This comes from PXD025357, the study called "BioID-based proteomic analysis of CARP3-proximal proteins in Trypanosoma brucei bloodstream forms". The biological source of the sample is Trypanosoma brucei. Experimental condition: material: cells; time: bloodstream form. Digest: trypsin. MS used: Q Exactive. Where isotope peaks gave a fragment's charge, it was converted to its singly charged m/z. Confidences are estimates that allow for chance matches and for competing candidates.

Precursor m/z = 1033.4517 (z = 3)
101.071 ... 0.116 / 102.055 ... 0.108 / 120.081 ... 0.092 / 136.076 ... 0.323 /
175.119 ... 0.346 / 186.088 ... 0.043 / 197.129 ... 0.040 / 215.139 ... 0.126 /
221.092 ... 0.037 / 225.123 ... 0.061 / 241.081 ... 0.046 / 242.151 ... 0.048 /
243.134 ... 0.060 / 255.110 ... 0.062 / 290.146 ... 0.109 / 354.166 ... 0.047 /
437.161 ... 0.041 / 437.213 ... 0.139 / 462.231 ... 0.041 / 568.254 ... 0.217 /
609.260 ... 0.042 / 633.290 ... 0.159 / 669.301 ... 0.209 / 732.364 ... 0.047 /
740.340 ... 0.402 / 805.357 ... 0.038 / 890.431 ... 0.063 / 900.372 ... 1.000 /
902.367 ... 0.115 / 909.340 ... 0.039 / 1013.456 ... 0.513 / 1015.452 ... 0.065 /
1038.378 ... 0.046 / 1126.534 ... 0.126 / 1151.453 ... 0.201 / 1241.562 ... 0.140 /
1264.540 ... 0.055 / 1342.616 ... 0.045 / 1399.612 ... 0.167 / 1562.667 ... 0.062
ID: ELEEGSM[Oxidation]MDLIQGSYGTDLLC[Carbamidomethyl]ATMFDR
Certainty: possible
Lower-ranked matches: ELEEGSMM[Oxidation]DLIQGSYGTDLLC[Carbamidomethyl]ATMFDR (possible)
Source protein: Acetyl-CoA carboxylase, putative (Tb08.10K10.720, Q57YR7)
Location: 953-979
Observed mass: 3097.333 Da
Identified fragments (first sequence):
ion	m/z
y1	175.12
y2	290.15
y3	437.21
y4	568.25
y5	669.30
y6	740.34
y7	900.37
y8	1013.46
y9	1126.53
y10	1241.56
y11	1342.62
y12	1399.61
b2	243.13
b9	1038.38
b10	1151.45
b11	1264.54
b2-18	225.12
b3-18	354.17
a1	102.06
a2	215.14
internal QG	186.09
internal YG	221.09
internal IQ	242.15
imm Q	101.07
imm F	120.08
imm Y	136.08